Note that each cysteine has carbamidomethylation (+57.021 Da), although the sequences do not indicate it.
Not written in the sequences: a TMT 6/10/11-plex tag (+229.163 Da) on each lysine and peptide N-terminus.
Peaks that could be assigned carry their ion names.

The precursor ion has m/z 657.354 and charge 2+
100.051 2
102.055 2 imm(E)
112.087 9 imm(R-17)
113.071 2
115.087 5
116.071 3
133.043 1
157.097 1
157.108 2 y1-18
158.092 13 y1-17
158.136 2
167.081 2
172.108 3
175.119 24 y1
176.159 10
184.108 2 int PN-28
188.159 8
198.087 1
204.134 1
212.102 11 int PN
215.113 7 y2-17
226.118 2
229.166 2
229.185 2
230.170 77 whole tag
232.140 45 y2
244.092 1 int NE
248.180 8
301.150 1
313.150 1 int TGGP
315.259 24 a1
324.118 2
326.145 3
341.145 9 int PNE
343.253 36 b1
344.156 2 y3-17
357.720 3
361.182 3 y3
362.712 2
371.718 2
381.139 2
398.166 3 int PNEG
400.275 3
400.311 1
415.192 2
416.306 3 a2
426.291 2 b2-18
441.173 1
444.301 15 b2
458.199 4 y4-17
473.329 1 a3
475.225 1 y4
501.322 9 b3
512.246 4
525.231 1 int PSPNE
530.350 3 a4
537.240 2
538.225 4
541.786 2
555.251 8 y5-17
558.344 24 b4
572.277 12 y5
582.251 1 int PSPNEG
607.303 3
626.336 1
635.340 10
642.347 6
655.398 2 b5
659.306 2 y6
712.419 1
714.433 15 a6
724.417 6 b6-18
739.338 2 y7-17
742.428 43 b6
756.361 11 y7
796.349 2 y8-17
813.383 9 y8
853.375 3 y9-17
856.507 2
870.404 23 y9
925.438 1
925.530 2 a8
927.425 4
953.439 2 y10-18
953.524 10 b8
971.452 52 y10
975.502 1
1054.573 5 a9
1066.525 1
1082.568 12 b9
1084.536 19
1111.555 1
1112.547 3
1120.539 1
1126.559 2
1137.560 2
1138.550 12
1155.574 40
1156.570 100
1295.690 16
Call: LTGGPSPNEGR
Assignment confidence: 99%
Mods: only the fixed ones | Elemental formula: C52[13C]4H93N16[15N]O19 | Calculated monoisotopic mass: 1312.6938 Da | Cleavages seen: 10 of 10 | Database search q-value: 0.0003 | Source protein: Deleted in malignant brain tumors 1 protein-like (NEMVEDRAFT_v1g199744, A7RNK2) | Taxon: Nematostella vectensis | Order not shown by the fragments: none

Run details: Sample origin: Nematostella vectensis. Sample details: material: decellularized mesoglea (extracellular matrix). Digestion of the proteins employed trypsin. The instrument was Q Exactive.